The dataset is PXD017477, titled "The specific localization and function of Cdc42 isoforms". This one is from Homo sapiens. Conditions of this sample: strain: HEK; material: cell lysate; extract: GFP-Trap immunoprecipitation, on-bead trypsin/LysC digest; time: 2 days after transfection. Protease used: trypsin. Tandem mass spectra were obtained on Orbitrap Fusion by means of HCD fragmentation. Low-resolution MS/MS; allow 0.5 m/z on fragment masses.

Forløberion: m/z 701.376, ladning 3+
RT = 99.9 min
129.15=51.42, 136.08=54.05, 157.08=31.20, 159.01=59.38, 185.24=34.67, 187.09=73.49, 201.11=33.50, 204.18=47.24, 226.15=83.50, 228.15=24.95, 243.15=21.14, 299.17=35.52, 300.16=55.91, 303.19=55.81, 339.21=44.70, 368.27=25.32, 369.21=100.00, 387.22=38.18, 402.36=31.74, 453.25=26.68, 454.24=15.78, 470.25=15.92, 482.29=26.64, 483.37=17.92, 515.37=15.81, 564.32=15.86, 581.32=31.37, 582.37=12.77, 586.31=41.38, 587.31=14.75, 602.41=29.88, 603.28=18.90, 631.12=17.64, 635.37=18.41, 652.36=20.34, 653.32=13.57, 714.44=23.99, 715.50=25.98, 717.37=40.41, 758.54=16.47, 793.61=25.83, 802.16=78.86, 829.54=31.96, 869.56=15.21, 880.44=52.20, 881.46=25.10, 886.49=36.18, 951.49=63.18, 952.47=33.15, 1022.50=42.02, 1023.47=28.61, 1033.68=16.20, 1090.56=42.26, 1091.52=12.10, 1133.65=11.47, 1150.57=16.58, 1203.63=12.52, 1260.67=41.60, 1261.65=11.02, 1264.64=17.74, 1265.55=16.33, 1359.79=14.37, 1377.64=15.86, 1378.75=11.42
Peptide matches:
  N[Deamidated]AISLPQLNQAAYDSLVVGK, 0.95
Modified residues: deamidation on N1
Chemical formula: C93H152N24O31
Calculated mass: 2101.1055 Da
Bond coverage: 16 of 19
From protein: Cdc42 effector protein 1 (CDC42EP1, Q00587)
Organism: Homo sapiens
Measured neutral mass: 2101.106 Da
Order not shown by the fragments: N1-A2, P6-Q7, G19-K20
Labelled peaks: 204.18: y2 +GK, 303.19: y3 +V, 402.36: y4 +V, 515.37: y5 +L, 602.41: y6 +S, 717.37: y7 +D, 880.44: y8 +Y, 951.49: y9 +A, 1022.50: y10 +A, 1150.57: y11 +Q, 1264.64: y12 +N, 1377.64: y13 +L, 802.16: y15(2+) +PQ, 187.09: b2 +N[Deamidated]A, 300.16: b3 +I, 387.22: b4 +S, 129.15: y1-H2O, 369.21: b4-H2O, 482.29: b5-H2O, 159.01: a2, 1133.65: b11-H2O or y11-NH3, 136.08: imm(Y), 881.46: y8 13C, 1023.47: y10 13C, 1265.55: y12 13C, 1378.75: y13 13C